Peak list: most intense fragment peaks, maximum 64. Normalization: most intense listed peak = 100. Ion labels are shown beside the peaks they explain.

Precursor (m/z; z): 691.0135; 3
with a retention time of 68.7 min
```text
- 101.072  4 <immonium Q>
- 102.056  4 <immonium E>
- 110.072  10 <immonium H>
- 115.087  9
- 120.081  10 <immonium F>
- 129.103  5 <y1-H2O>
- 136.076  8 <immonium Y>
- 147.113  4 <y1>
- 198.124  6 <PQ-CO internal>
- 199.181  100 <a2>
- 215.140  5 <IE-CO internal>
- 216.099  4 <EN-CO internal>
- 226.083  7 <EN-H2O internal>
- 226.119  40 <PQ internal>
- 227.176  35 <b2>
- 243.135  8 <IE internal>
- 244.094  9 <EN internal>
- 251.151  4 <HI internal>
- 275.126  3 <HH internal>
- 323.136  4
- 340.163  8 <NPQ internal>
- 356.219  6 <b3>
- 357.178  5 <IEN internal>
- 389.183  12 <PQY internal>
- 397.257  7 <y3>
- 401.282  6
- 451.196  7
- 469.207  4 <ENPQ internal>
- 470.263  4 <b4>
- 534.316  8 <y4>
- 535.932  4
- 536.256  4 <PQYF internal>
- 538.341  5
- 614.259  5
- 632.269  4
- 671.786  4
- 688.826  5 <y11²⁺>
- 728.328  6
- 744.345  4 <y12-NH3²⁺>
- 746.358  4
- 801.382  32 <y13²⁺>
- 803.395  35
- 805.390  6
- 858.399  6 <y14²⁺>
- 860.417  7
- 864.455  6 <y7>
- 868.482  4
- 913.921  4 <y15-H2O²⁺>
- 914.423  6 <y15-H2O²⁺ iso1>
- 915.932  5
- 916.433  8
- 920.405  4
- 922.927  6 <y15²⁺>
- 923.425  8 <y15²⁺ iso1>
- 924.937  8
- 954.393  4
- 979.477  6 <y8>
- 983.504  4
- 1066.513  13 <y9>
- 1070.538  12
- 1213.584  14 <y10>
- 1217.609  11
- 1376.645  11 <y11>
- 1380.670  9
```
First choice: IIENPQYFSDAC[Carbamidomethyl]VHHIK (prob. 0.99)
Modified residues: carbamidomethylation on C12
Precursor error: +9.3 ppm
Share of listed intensity explained: 72%
Cleavages seen: 11 of 16
From protein: High affinity nerve growth factor receptor (NTRK1, P04629)
Protein positions: 490-506
Protein's organism: Homo sapiens
Measured neutral mass: 2070.019 Da
Stretches of unproven order: P5-Q6, A11-V13, H15-I16

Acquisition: The biological source of the sample is Homo sapiens. Sample details: strain: SH-SY5Y; material: cells; genotype: tetracycline-inducible TrkA expression, induced; treatment: NGF, unstimulated control (SILAC mix); method: Q Exactive, triple SILAC labelling; extract: TrkA interactome pull-down; silac time points: 0, 5, 10 min. Spectra were acquired by HCD fragmentation.